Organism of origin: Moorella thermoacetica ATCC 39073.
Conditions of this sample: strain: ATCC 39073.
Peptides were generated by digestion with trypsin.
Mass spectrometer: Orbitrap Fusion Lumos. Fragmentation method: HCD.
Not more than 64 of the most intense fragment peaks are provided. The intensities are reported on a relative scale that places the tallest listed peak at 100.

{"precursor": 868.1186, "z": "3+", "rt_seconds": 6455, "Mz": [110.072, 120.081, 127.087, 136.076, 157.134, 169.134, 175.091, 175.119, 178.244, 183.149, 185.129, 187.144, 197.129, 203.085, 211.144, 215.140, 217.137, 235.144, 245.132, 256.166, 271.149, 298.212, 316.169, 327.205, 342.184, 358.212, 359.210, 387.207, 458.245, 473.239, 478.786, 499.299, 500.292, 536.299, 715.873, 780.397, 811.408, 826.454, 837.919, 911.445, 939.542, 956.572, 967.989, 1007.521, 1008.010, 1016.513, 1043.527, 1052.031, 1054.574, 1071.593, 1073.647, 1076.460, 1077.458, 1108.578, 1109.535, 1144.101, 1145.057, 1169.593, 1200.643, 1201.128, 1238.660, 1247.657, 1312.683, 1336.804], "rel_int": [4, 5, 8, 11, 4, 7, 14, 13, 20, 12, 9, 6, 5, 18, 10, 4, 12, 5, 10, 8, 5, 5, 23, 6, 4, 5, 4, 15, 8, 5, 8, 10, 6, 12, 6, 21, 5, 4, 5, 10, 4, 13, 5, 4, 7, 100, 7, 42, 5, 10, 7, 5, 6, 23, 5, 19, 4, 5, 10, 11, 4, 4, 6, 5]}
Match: AMLALAPIFDEMLDDLSTRPQVR
Conf.: 99%
Modified residues: none | Monoisotopic mass: 2601.3295 Da | Intensity explained: 76% | Bonds covered: 14 of 22 | Source protein: Uncharacterized protein (Moth_1746, Q2RHP2) | Location: 292-314 | Species: Moorella thermoacetica | Neutral mass: 2601.334 Da | Order not shown by the fragments: A1-M2, M12-D14, L16-R19, P20-V22
Fragment matches:
  175.119 y1+
  499.299 y4+
  956.572 y8+
  478.786 y8++
  1071.593 y9+
  536.299 y9++
  715.873 y12++
  780.397 y13++
  837.919 y14++
  911.445 y15++
  967.989 y16++
  1016.513 y17++
  1052.031 y18++
  1108.578 y19++
  1144.101 y20++
  1200.643 y21++
  203.085 b2+
  316.169 b3+
  387.207 b4+
  500.292 b5+
  826.454 y7-NH3+
  939.542 y8-NH3+
  1054.574 y9-NH3+
  1169.593 y10-NH3+
  1008.010 y17-NH3++
  1043.527 b19-H2O++
  175.091 a2+
  359.210 a4+
  157.134 int(LA-CO)
  183.149 int(PI-CO)
  185.129 int(LA)
  211.144 int(PI)
  217.137 int(ML-CO)
  245.132 int(ML)
  256.166 int(ALA)
  298.212 int(LAL)
  358.212 int(PIF)
  473.239 int(PIFD)
  120.081 imm F